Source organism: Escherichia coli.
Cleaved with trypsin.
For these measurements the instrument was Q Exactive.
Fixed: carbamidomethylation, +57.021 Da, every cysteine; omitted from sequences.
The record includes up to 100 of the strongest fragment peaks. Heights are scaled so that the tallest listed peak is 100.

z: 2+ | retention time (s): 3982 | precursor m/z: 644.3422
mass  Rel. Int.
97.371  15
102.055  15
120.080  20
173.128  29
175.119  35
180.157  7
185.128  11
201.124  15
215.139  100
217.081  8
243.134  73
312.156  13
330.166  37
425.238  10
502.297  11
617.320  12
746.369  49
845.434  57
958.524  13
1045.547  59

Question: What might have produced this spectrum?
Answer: LESLVEDLVN(deam)R
Chance of being right: 95%

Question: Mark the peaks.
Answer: 175.119: y_1, 502.297: y_4, 617.320: y_5, 746.369: y_6, 845.434: y_7, 958.524: y_8, 1045.547: y_9, 243.134: b_2, 330.166: b_3, 312.156: b_3-H2O, 425.238: b_4-H2O, 215.139: a_2, 173.128: internal-SL-CO, 201.124: internal-SL, 217.081: internal-ES, 102.055: imm E